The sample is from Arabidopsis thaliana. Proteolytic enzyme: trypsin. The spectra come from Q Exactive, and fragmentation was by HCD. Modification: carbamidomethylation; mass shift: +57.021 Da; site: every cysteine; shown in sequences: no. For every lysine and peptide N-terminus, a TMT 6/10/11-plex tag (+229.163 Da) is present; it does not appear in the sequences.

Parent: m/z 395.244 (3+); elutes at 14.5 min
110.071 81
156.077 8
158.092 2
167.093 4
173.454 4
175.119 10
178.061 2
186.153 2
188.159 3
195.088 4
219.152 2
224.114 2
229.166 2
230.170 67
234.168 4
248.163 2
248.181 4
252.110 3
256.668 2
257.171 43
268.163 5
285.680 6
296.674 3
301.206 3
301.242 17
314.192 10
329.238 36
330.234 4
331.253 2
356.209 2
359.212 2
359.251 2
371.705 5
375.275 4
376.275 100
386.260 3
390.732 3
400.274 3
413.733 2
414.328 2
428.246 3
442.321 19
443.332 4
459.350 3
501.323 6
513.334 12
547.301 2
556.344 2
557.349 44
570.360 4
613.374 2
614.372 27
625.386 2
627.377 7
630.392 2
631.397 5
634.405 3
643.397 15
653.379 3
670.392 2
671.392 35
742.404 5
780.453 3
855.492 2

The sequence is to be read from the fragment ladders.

Given a precursor m/z of 395.244 and a charge of 3+, the neutral mass equals 1182.710 Da.

y series, reading in from the C-terminus, initial value water plus a proton (19.018):
y1 376.275: +357.257 = K(+229.16)
y2 513.334: +137.059 = H
y3 570.360: +57.026 = G
y4 627.377: +57.017 = G
y5 742.404: +115.027 = D
y6 855.492: +113.088 = L/I
MH+ minus the last y ion: 328.23 = V with the terminal +229.16

We read the b series from the N-terminus, starting from a proton (1.007):
b1 329.238: +328.231 = V with the terminal +229.16
b2 442.321: +113.083 = L/I
b3 557.349: +115.028 = D
b4 614.372: +57.023 = G
b5 671.392: +57.020 = G
How far from the last b ion to MH+ minus water? 494.31 = a mass that would fit H + K(+229.16)

VLDGGHK is the matched peptide, and its calculated mass is 1182.713 Da. These steps cannot tell L from I.

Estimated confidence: 99%
Peak identities:
376.275 → y1
110.071 → Imm-H
230.170 → cleaved tag
557.349 → b3
257.171 → y2^2
329.238 → b1
671.392 → b5
614.372 → b4
442.321 → b2
301.242 → a1
643.397 → a5
513.334 → y2
314.192 → y4^2
627.377 → y4
285.680 → y3^2
371.705 → y5^2
742.404 → y5
167.093 → int. GH-28
195.088 → int. GH
570.360 → y3
653.379 → b5-18
428.246 → y6^2
252.110 → int. GGH
359.251 → y1-17
414.328 → a2
855.492 → y6